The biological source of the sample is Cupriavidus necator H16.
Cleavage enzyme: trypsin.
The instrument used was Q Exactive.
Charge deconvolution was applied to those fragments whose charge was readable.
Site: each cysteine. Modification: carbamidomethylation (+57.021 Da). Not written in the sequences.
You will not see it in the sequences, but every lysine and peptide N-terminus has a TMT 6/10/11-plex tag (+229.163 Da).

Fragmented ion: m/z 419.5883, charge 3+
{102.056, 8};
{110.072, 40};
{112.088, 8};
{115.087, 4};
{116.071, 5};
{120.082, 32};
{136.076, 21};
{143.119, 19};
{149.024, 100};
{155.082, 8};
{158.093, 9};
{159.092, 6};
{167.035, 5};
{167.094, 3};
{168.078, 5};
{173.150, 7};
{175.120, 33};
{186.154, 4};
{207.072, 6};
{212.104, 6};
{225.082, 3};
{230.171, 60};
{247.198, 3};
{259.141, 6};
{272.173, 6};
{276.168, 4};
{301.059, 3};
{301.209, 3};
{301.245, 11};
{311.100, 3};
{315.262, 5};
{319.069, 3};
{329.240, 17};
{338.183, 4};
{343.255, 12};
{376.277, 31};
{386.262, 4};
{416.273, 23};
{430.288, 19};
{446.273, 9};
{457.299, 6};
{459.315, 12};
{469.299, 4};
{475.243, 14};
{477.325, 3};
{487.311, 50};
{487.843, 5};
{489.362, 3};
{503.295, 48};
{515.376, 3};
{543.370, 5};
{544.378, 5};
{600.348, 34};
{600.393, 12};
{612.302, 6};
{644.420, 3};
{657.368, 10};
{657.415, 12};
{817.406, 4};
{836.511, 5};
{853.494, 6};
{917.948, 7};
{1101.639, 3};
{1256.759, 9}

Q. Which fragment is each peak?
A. cleaved tag at 230.171, b3 at 487.311, y5 at 503.295, y6 at 600.348, y1 at 175.120, b2 at 416.273, b1 at 329.240, b5 at 657.415, b4 at 600.393, a3 at 459.315, a1 at 301.245, y7 at 657.368, y1-NH3 at 158.093, parent at 1256.759, y4 at 446.273, imm(R-NH3) at 112.088, y2-NH3 at 259.141, GPG internal at 212.104, y2 at 276.168, b3-H2O at 469.299

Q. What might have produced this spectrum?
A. VSALGPGGLTR, probability 99%

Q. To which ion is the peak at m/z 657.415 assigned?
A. At m/z 657.415 the ion is b5, which denotes the first 5 residues (VSALG), charge 1+.

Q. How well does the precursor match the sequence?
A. Compared with the calculated m/z (419.5890), the error amounts to -1.6 ppm.